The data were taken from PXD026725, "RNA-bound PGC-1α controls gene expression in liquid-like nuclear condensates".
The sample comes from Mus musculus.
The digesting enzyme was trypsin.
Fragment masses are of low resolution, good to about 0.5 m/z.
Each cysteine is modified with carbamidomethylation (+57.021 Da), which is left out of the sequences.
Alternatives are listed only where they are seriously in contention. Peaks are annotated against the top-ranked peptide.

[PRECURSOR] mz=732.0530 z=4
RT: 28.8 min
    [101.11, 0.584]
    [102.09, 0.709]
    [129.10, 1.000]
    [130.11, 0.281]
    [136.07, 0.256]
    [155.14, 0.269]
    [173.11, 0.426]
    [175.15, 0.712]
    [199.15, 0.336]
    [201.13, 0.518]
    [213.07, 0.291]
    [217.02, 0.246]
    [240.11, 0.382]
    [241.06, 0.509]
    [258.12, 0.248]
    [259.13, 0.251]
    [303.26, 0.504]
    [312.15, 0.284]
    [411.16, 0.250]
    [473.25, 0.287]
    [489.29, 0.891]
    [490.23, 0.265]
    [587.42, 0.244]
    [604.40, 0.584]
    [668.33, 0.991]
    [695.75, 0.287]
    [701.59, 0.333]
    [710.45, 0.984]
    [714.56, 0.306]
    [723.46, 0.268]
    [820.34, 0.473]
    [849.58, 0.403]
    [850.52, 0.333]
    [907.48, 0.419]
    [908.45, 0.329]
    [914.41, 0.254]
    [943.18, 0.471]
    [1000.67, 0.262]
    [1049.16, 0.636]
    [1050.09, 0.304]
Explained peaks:
175.15: y1+ +R
303.26: y2+ +K
489.29: y4+ +GE
604.40: y5+ +D
820.34: y7+ +SE
907.48: y8+ +S
943.18: y16++
1000.67: y17++ +D
1049.16: y18++ +P
129.10: b2+ +GA
240.11: b3-NH3+
101.11: a2+
490.23: y4+ isotope
Candidate sequences:
- GAQEAEENPDADREFDDESSEDGEKR [90%]
Modifications: none | Molecular formula: C115H173N35O55 | Theoretical neutral mass: 2924.1816 Da | Explained intensity: 41% | Bond coverage: 10 of 25 | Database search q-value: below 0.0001 | Source protein: Nuclear speckle splicing regulatory protein 1 (Nsrp1, Q5NCR9) | Location: 236-261 | Taxon: Mus musculus